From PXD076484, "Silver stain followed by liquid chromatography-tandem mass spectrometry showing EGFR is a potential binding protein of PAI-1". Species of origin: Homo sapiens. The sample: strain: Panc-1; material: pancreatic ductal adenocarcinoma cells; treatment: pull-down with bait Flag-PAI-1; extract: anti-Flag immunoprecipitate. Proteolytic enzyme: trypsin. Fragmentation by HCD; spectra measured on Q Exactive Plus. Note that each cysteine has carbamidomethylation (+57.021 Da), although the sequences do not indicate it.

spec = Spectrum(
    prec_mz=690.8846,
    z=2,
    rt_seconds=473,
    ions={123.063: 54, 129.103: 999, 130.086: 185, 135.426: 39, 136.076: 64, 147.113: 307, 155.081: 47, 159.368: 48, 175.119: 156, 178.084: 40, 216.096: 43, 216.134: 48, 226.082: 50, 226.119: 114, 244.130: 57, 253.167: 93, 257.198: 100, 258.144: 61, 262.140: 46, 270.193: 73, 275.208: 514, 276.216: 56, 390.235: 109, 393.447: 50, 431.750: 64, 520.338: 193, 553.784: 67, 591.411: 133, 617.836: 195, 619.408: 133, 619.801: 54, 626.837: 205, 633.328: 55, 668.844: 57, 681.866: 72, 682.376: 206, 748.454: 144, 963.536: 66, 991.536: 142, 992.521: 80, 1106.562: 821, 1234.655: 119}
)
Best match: IRLHVENEDKK (high, 99%)
Molecular formula: C59H101N19O19; Mass error: +1.8 ppm; Matched intensity: 78%; Backbone bonds with an ion: 8 of 10; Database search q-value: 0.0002
Peak labels: y1-H2O = 129.103, y1-NH3 = 130.086, y1 = 147.113, internal-DK-CO = 216.134, internal-DK = 244.130, b2-NH3 = 253.167, y2-H2O = 257.198, b2 = 270.193, y2 = 275.208, y3 = 390.235, b7++ = 431.750, b4 = 520.338, b9++ = 553.784, a5 = 591.411, b10++ = 617.836, b5 = 619.408, y5 = 633.328, parent-NH3++ = 682.376, b6 = 748.454, a8 = 963.536, b8 = 991.536, b9 = 1106.562, b10 = 1234.655